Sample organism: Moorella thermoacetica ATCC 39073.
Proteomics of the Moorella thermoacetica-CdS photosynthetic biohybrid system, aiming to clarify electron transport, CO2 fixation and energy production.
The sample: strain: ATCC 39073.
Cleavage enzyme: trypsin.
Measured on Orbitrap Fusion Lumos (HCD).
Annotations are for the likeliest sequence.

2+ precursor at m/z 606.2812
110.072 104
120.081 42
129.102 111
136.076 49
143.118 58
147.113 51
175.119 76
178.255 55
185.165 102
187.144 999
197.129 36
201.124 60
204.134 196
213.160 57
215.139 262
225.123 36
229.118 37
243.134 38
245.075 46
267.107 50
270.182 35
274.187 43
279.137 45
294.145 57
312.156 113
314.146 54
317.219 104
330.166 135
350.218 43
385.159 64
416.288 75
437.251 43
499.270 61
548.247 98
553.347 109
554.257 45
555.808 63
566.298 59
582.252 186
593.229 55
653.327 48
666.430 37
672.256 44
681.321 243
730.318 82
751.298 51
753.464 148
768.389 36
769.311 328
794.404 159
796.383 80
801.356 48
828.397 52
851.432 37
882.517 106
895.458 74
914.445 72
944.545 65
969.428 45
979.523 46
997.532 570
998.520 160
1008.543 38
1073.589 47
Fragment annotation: 110.07 (imm. H); 215.14 (a2); 225.12 (b2-H2O); 243.13 (b2); 312.16 (b3-H2O); 314.15 (y3); 330.17 (b3); 385.16 (y8²⁺); 672.26 (y7); 751.30 (y8-H2O); 769.31 (y8); 969.43 (y10)
Rank 1: ELSLPGGEN[Deamidated]HGT, likely, 75%; or other, long shot, 25%
Neutral mass: 1210.548 Da